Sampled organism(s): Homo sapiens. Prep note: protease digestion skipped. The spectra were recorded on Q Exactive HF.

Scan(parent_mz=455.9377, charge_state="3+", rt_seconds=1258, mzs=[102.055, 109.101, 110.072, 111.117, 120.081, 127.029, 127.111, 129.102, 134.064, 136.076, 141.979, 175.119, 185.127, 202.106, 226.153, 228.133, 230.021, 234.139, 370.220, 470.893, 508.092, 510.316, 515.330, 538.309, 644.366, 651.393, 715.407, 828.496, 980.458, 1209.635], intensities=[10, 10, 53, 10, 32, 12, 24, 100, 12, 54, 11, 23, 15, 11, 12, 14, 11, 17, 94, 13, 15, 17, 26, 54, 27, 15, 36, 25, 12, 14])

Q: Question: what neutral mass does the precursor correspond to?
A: 1364.791 Da. Working: subtract the proton mass 1.00728 from the m/z, then multiply by 3.

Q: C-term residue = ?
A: Arginine, i.e. R.

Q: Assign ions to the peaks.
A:
- y(1)+, 175.12
- y(4)+, 515.33
- y(5)+, 644.37
- y(6)+, 715.41
- y(7)+, 828.50
- b(3)+, 370.22
- b(4)++, 234.14
- b(5)+, 538.31
- b(6)+, 651.39
- b(2)-NH3++, 120.08
- a(5)+, 510.32
- internal AL, 185.13
- internal LN, 228.13
- E immonium, 102.06

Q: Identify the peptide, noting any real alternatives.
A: RVNPALAELNLR
Certainty: 99%

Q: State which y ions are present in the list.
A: y1, y4, y5, y6 and y7.